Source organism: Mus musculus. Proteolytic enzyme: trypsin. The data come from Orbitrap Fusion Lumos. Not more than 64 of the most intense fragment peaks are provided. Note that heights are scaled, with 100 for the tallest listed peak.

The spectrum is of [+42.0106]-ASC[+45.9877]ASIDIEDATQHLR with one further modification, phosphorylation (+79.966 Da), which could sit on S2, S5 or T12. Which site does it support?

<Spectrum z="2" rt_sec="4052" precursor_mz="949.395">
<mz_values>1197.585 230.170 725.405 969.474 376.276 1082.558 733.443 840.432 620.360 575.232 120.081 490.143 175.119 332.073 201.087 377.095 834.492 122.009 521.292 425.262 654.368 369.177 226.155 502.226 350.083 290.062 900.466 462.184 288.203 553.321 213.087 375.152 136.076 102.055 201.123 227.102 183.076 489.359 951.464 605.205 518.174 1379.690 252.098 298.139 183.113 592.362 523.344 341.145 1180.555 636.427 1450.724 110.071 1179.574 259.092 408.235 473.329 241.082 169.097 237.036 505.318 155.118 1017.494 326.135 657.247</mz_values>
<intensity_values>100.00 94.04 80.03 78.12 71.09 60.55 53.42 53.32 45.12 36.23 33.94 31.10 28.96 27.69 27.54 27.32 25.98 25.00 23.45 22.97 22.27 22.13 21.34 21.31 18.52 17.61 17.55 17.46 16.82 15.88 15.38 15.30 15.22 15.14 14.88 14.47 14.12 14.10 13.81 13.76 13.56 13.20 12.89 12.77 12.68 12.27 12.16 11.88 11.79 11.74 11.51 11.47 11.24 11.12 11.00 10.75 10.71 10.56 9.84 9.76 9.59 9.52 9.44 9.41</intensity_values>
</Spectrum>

With the modification on S5 there is a fit to b2+ at 201.087 and b3+ at 350.083; with it on S2 there is not. ion(s): y6+ at 725.405, y8+ at 969.474 and y10+ at 1197.585 | fits: S5 | does not fit: T12. The site is S5, and the peptide is written [+42.0106]-ASC[+45.9877]AS[+79.9663]IDIEDATQHLR.

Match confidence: very strong, 99%
Matched peaks:
* 102.055 = Imm-E
* 110.071 = Imm-H
* 175.119 = y1+
* 183.076 = b2-H2O+
* 201.087 = b2+
* 237.036 = int SC[+45.9877]
* 288.203 = y2+
* 332.073 = b3-H2O+
* 350.083 = b3+
* 408.235 = y3-NH3+
* 425.262 = y3+
* 490.143 = b5-H3PO4+
* 553.321 = y4+
* 654.368 = y5+
* 725.405 = y6+
* 840.432 = y7+
* 951.464 = y8-H2O+
* 969.474 = y8+
* 1082.558 = y9+
* 1179.574 = y10-H2O+
* 1180.555 = y10-NH3+
* 1197.585 = y10+
* 1379.690 = y12-H3PO4+
* 1450.724 = y13-H3PO4+